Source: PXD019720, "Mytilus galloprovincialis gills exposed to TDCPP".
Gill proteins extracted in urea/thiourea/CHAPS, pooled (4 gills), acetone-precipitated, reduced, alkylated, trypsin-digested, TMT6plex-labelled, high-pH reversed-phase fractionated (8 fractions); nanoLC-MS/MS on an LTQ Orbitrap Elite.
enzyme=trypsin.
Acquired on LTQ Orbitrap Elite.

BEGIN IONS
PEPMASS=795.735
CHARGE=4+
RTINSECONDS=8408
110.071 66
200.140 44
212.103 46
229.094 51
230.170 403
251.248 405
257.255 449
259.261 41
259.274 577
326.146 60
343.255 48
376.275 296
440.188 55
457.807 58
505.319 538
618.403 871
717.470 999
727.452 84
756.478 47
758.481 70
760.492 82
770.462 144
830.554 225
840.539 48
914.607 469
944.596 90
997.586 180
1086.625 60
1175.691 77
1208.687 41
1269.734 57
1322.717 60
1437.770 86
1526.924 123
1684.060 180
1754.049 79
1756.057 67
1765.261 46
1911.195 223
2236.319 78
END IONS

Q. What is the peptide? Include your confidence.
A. (+229.16)-LVK(+229.16)DPSK(+229.16)LDINPNNNIVIEK(+229.16) (almost certain, 99%)

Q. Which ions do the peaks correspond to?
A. int NP 212.103; int NN 229.094; whole tag 230.170; int NPN 326.146; b1 343.255; y1 376.275; int NPNN 440.188; b4++ 457.807; y2 505.319; y3 618.403; y4 717.470; int PSK(+229.16)LD 770.462; y5 830.554; b4 914.607; y6 944.596; b15++ 1175.691; y9 1269.734; b9 1684.060; b11 1911.195; b14 2236.319

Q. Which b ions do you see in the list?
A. b1, b4, b9, b11, b14 and b15.

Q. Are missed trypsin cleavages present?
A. Count: 2. Location: after K3 and K7.

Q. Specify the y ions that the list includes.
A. y1, y2, y3, y4, y5, y6 and y9.

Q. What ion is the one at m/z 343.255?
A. m/z 343.255 = b1; the first residue (L), charge 1+.